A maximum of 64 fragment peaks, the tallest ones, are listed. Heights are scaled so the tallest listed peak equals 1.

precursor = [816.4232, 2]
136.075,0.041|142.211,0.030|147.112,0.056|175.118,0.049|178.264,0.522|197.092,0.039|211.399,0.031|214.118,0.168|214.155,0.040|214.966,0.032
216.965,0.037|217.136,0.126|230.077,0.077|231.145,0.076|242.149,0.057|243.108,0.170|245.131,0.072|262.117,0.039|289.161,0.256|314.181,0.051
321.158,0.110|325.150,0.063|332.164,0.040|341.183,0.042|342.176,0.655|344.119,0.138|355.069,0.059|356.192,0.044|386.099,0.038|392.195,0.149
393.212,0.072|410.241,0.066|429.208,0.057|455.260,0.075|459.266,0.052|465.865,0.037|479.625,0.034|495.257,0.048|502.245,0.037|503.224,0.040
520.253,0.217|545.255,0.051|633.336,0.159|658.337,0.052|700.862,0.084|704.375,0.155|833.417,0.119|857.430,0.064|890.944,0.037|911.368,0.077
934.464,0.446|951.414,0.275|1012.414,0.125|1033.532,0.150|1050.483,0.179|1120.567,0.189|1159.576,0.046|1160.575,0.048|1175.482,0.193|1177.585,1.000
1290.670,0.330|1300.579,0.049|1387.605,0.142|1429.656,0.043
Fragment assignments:
y1 +K 147.112
y2 +C[Propionamide] 321.158
y3 +A 392.195
y4 +Q 520.253
y5 +I 633.336
y6 +A 704.375
y7 +E 833.417
y8 +T 934.464
y9 +V 1033.532
y10 +S 1120.567
y11 +G 1177.585
y12 +I 1290.670
b2 +VN 214.118
b3 +Q 342.176
b4 +I 455.260
y4-H2O 502.245
y4-NH3 503.224
y11-H2O 1159.576
y13-H2O^2+ 700.862
b2-NH3 197.092
b3-NH3 325.150
b5-NH3 495.257
a3 314.181
QI-CO internal 214.155
QI internal 242.149
NQ internal 243.108
NQI internal 356.192
y11-H2O M+1 1160.575
ID: VNQIGSVTEAIQAC[Propionamide]K
Match probability: 90%
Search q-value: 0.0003
Observed mass: 1630.832 Da
Residues the ladder does not order: V1-N2

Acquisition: Putamen and entorhinal cortex patches lysed in RIPA; 5 µg protein short SDS-PAGE, in-gel trypsin digestion, peptide extraction; label-free LC-MS/MS on Orbitrap Fusion Lumos. Recorded for this sample: organism: Papio (baboon). The protease here was trypsin. Fragment spectra were generated by HCD and measured on Orbitrap Fusion Lumos.